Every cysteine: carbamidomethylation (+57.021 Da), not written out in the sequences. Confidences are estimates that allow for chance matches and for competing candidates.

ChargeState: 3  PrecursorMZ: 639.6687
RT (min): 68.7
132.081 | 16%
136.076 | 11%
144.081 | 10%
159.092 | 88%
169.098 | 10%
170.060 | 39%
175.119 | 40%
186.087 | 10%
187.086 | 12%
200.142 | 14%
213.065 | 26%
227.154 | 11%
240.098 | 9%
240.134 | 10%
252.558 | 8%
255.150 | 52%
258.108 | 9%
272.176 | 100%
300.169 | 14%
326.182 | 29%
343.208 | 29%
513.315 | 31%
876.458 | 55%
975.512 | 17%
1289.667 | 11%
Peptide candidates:
1. WIEQAGEKVSFEGLPAR: 0.90
Elemental formula: C87H133N23O26
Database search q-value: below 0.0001
Measured neutral mass: 1915.984 Da
Assignments:
| m/z | ion |
|---|---|
| 159.09 | imm W |
| 169.10 | int(PA) |
| 175.12 | y1 |
| 240.10 | int(EQ-H2O) |
| 258.11 | int(EQ) |
| 272.18 | a2 |
| 300.17 | b2 |
| 326.18 | y3-NH3 |
| 343.21 | y3 |
| 513.32 | y5 |
| 876.46 | y8 |
| 975.51 | y9 |
| 1289.67 | y12 |

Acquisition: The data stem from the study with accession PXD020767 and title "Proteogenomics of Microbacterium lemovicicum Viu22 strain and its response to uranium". Derived from Microbacterium sp. LEw-1055. Recorded for this sample: strain: Viu22. Cleaved with trypsin. The mass spectrometer used for acquisition was Q Exactive HF.